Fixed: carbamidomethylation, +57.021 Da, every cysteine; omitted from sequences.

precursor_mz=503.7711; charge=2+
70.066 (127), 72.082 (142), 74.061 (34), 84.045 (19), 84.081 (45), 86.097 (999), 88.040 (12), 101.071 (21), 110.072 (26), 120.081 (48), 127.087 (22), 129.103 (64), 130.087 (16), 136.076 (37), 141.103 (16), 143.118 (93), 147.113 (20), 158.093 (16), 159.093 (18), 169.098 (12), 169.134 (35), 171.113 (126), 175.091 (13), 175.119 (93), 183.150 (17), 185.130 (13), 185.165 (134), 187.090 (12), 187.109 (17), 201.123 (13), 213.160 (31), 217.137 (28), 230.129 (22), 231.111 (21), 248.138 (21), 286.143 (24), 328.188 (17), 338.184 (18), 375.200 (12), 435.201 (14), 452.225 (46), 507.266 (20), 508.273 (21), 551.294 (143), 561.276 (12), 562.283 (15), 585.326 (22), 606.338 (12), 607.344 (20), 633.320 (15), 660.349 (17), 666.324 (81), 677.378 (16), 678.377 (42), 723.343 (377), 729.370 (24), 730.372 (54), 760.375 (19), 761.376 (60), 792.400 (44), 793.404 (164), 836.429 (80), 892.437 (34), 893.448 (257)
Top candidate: LGLGDVNYR
Posterior probability: 99%
Other possibilities: none close
Calculated monoisotopic mass: 1005.5243 Da | Precursor mass error: +3.3 ppm | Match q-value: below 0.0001 | Residues whose order the peaks leave open: none
Fragment assignments:
* 175.119 = y1
* 338.184 = y2
* 452.225 = y3
* 551.294 = y4
* 666.324 = y5
* 723.343 = y6
* 836.429 = y7
* 893.448 = y8
* 171.113 = b2
* 158.093 = y1-NH3
* 435.201 = y3-NH3
* 143.118 = a2
* 286.143 = internal LGD
* 72.082 = immonium V
* 86.097 = immonium L/I
* 88.040 = immonium D
* 136.076 = immonium Y

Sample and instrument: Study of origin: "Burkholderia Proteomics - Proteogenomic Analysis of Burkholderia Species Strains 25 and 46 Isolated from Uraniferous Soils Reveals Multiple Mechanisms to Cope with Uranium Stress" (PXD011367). organism=Burkholderia sp. H5.7(2011). Experimental condition: strain: SRS-46; genome: SAMN08567954; material: cells; treatment: untreated (no uranium); dose: 0 µM uranium; time: 1 day; medium: 4 M medium with 0.04% yeast extract. Protein digestion was performed with trypsin. Analysis was carried out on Q Exactive.